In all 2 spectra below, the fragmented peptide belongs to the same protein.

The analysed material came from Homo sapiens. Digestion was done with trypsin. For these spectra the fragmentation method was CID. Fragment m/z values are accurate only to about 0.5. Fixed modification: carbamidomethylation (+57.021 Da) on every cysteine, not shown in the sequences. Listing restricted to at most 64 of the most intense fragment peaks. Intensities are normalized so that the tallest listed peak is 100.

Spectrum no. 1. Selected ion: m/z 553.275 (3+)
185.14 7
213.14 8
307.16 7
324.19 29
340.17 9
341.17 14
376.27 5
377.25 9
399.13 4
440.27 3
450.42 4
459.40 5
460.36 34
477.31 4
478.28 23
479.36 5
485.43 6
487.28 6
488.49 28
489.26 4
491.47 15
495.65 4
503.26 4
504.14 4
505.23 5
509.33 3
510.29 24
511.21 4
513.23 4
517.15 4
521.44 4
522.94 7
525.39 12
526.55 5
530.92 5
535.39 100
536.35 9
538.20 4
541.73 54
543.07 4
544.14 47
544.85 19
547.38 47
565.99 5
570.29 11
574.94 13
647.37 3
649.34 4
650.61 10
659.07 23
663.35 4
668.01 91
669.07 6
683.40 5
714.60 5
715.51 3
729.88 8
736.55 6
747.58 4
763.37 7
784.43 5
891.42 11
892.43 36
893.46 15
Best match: WHWVGAHTLGHNSR (confidence 99%)
Fragment assignments: 376.27 is y3 | 513.23 is y4 | 570.29 is y5 | 683.40 is y6 | 784.43 is y7 | 525.39 is y10++ | 574.94 is y11++ | 668.01 is y12++ | 736.55 is y13++ | 491.47 is y13+++ | 324.19 is b2 | 510.29 is b3 | 488.49 is b8++ | 544.85 is b9++ | 659.07 is y12-H2O++ | 547.38 is precursor-H2O+++ | 511.21 is b3 13C

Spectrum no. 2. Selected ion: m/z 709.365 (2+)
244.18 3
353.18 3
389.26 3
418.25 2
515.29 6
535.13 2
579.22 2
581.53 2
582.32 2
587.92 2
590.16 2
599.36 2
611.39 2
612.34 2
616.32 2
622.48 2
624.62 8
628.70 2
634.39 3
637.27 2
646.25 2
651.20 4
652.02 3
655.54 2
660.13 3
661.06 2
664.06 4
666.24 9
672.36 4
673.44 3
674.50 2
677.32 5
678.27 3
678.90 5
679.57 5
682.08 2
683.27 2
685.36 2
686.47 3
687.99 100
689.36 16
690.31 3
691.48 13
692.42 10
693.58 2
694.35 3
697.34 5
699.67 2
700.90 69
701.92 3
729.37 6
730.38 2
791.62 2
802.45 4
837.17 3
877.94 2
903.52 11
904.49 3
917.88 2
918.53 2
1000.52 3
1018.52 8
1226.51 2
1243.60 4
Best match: (carb)-TVRDTLPSCAVR (confidence 85%)
Fragment assignments: 689.36 is y6 | 802.45 is y7 | 903.52 is y8 | 1018.52 is y9 | 587.92 is y10++ | 244.18 is b2 | 515.29 is b4 | 616.32 is b5 | 729.37 is b6 | 1243.60 is b11 | 672.36 is y6-NH3 | 1000.52 is y9-H2O | 1226.51 is b11-NH3 | 690.31 is y6 13C | 730.38 is b6 13C | 904.49 is y8 13C

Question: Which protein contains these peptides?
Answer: N-acetylmuramoyl-L-alanine amidase (PGLYRP2, Q96PD5).

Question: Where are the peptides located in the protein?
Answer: WHWVGAHTLGHNSR (463-476), TVRDTLPSCAVR (498-509).

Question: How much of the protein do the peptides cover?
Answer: Coverage = 26/576 residues = 5%.